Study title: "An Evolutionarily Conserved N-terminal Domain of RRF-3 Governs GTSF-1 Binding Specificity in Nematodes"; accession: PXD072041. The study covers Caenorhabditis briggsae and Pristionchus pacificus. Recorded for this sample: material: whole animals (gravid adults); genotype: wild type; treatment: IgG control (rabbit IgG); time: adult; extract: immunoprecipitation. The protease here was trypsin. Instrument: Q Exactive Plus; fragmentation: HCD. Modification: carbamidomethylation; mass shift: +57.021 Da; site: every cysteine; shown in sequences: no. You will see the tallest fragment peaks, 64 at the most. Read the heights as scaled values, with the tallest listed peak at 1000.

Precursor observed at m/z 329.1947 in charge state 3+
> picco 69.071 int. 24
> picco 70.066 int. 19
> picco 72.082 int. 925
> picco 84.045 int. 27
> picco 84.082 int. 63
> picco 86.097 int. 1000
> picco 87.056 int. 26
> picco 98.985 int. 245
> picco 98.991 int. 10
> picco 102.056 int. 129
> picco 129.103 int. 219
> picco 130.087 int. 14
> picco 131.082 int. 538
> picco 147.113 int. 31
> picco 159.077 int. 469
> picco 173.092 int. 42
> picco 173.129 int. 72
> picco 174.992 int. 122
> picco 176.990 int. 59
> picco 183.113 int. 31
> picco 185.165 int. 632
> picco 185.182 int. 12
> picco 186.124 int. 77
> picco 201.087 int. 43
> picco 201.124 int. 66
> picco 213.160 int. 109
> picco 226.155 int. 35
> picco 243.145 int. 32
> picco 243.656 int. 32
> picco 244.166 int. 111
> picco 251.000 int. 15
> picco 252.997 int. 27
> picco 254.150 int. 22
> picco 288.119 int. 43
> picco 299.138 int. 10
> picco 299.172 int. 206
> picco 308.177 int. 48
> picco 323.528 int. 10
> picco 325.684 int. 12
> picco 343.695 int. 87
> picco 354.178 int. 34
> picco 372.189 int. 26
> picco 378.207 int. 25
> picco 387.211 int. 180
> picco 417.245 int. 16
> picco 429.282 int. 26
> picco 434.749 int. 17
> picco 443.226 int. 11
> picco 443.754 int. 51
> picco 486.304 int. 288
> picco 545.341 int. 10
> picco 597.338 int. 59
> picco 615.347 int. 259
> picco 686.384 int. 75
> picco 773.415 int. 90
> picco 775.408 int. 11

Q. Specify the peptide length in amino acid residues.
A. 10 residues.

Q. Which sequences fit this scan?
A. VISAEGGKPK - almost certain

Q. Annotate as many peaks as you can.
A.
imm(P)	70.07
imm(V)	72.08
imm(E-H2O)	84.05
imm(K-NH3)	84.08
imm(L/I)	86.10
imm(E)	102.06
y1-H2O	129.10
y1-NH3	130.09
internal SA-CO	131.08
y1	147.11
internal SA	159.08
internal AE-CO	173.09
internal IS-CO	173.13
internal IS-H2O	183.11
a2	185.17
internal GK	186.12
internal AE	201.09
internal IS	201.12
b2	213.16
y2-H2O	226.16
internal GGK	243.15
y5 2+	243.66
y2	244.17
internal SAE	288.12
y6-H2O 2+	299.17
y6 2+	308.18
y7 2+	343.70
internal EGGK	372.19
y8-H2O 2+	378.21
y8 2+	387.21
y4	429.28
y9-H2O 2+	434.75
y9 2+	443.75
y5	486.30
y6-H2O	597.34
y6	615.35
y7	686.38
y8	773.42